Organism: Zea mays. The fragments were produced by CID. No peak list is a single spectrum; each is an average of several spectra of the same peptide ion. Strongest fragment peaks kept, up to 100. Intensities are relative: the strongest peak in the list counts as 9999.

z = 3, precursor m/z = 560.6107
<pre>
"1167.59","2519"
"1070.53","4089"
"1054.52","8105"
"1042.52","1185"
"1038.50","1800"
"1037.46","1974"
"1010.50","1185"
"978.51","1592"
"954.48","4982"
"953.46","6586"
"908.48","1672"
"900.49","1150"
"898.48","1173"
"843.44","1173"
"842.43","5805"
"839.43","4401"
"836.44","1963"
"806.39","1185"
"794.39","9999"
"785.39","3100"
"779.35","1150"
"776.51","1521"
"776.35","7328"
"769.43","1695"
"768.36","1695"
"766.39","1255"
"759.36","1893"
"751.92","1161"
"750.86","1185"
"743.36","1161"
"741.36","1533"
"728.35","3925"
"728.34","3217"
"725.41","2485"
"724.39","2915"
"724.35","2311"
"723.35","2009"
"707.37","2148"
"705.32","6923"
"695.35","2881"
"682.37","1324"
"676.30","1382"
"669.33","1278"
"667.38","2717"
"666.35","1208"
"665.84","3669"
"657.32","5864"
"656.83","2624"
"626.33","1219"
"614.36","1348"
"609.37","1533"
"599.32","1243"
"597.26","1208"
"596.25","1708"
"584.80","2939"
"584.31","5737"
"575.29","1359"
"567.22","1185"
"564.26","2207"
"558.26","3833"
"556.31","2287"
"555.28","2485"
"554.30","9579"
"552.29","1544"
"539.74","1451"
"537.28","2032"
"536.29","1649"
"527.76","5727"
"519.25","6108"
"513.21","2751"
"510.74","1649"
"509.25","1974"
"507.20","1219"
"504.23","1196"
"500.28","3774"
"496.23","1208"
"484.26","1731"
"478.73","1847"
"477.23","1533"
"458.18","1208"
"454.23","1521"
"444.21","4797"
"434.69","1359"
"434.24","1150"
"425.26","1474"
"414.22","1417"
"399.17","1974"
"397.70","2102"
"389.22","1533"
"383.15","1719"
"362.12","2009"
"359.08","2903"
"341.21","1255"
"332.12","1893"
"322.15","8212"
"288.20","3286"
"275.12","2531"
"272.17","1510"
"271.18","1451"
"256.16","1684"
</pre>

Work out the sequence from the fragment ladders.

Since the precursor at m/z 560.6107 has charge 3+, its neutral mass is 1678.810 Da.

The y ions, taken from the C-terminus, build up from water plus a proton (19.018):
y2 288.20: +269.18 = a mass that would fit L/I + R
y3 425.26: +137.06 = H
y4 554.30: +129.04 = E
y5 667.38: +113.08 = L/I
y6 724.39: +57.01 = G
y7 839.43: +115.04 = D
y8 953.46: +114.03 = N
y9 1054.52: +101.06 = T
y10 1167.59: +113.07 = L/I
Last y ion to MH+: 512.23 = residues not identified by this step

Combined: <gap 512.23>LTNDGLEH<gap 269.18>. These steps give only the mass of each gap. Each L may be isoleucine.

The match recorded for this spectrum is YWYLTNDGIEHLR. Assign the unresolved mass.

512.23 Da is YWY, whose residues add up to 512.206.
269.18 Da is LR, whose residues add up to 269.185.
The whole peptide comes to 1678.810 Da, against 1678.810 measured.

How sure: near certain
Fragment matches: 288.20 [y2] | 322.15 [a2] | 425.26 [y3] | 477.23 [y8^2] | 513.21 [b3] | 519.25 [y9-NH3^2] | 527.76 [y9^2] | 536.29 [y4-H2O] | 537.28 [y4-NH3] | 554.30 [y4] | 575.29 [y10-H2O^2] | 584.31 [y10^2] | 584.80 [y10^2 M+1] | 656.83 [y11-H2O^2] | 657.32 [y11-NH3^2] | 665.84 [y11^2] | 666.35 [y11^2 M+1] | 667.38 [y5] | 707.37 [y6-NH3] | 724.39 [y6] | 839.43 [y7] | 953.46 [y8] | 954.48 [y8 M+1] | 1037.46 [y9-NH3] | 1054.52 [y9] | 1167.59 [y10]